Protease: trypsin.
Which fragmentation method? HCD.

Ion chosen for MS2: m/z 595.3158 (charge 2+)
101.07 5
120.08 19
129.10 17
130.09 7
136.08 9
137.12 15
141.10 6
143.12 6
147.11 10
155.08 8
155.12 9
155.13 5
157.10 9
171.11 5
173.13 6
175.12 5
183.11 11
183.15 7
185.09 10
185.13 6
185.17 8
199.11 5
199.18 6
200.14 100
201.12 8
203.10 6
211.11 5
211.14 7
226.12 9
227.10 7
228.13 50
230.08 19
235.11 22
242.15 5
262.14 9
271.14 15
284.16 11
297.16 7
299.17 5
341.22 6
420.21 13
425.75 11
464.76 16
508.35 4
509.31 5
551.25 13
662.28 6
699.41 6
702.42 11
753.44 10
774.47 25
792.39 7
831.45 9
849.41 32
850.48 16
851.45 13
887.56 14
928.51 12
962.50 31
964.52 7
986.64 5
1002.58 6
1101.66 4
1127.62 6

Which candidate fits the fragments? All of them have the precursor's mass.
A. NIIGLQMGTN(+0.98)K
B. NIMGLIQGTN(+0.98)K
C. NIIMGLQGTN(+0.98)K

A.

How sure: 99%
Fragment ions:
* 101.07 = Q immonium
* 129.10 = y1-H2O
* 130.09 = y1-NH3
* 147.11 = y1
* 200.14 = a2
* 211.11 = b2-NH3
* 228.13 = b2
* 262.14 = y2
* 299.17 = int GLQ
* 341.22 = b3
* 420.21 = y4
* 551.25 = y5
* 662.28 = y6-NH3
* 792.39 = y7
* 849.41 = y8
* 962.50 = y9